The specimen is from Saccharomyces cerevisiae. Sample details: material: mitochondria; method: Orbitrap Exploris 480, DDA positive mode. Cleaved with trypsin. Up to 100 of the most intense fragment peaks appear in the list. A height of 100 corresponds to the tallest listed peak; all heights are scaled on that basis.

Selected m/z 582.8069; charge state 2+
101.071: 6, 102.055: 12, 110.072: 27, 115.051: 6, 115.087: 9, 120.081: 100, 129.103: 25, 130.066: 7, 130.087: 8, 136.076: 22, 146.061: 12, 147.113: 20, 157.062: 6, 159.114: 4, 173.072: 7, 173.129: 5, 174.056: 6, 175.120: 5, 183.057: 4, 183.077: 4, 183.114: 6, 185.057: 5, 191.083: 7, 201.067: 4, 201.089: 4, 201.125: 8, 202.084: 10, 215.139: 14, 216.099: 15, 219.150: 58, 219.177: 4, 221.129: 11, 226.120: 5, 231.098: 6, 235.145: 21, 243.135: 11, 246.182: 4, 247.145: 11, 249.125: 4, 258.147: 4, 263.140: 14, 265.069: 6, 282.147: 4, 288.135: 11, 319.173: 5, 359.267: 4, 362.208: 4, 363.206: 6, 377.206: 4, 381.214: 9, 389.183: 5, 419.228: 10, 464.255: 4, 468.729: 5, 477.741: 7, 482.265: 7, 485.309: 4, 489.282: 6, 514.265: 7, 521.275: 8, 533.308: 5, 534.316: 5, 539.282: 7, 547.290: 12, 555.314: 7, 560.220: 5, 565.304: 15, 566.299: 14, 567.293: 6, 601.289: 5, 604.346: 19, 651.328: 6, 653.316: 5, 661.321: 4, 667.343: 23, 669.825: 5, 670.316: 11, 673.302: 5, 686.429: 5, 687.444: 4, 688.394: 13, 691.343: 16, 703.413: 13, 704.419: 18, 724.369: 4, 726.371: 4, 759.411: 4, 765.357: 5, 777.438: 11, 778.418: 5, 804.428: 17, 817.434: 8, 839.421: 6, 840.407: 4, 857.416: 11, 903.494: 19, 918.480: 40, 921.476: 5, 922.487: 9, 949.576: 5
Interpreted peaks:
| m/z | ion |
|---|---|
| 147.11 | y1 +K |
| 246.18 | y2 +V |
| 359.27 | y3 +I |
| 688.39 | y6 +AEE |
| 817.43 | y7 +E |
| 918.48 | y8 +T |
| 247.15 | b2 +FV |
| 129.10 | y1-H2O |
| 130.09 | y1-NH3 |
| 219.15 | a2 |
| 102.06 | E immonium |
| 120.08 | F immonium |
What it could be: {"FVTEAEEIVK": "probable, 90%"}
Modifications: none
Chemical formula: C53H85N11O18
Theoretical neutral mass: 1163.6074 Da
Error: -7.0 ppm
Explained intensity: 30%
Bonds covered: 6 of 9
Protein: Uncharacterized protein YML020W (YML020W, Q03722)
Protein positions: 322-331
Taxon: Saccharomyces cerevisiae
Order not shown by the fragments: F1-V2, A5-E7
Looks chimeric with: VYVISDSLNR/2 at m/z 583.31, with y1 175.12, b2 263.14, b3 362.21, y4 489.28, y6 691.34, y7 804.43, y8 903.49